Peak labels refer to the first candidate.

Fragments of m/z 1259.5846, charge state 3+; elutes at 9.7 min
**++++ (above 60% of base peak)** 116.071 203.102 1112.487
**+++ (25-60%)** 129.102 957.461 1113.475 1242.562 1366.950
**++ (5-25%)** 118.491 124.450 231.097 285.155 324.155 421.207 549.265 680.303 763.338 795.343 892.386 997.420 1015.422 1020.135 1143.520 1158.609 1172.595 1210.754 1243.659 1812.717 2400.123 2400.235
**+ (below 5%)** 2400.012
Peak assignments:
1112.487 y10
116.071 y1
203.102 y2
129.102 a2
957.461 b11
997.420 y9-H2O
549.265 internal PPPEQ
421.207 internal EPPP
1015.422 y9
680.303 internal PPPEQM
231.097 internal TE
285.155 b4
324.155 internal EPP
Best candidate: VGGAKPAGGDFGEVLNSTANATSTMTTEPPPEQMTESP, 60% / something unlisted, 40%
Neutral mass: 3775.732 Da

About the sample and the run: The analysed material came from Mus musculus. Proteolytic enzyme: trypsin. Instrument: Q Exactive.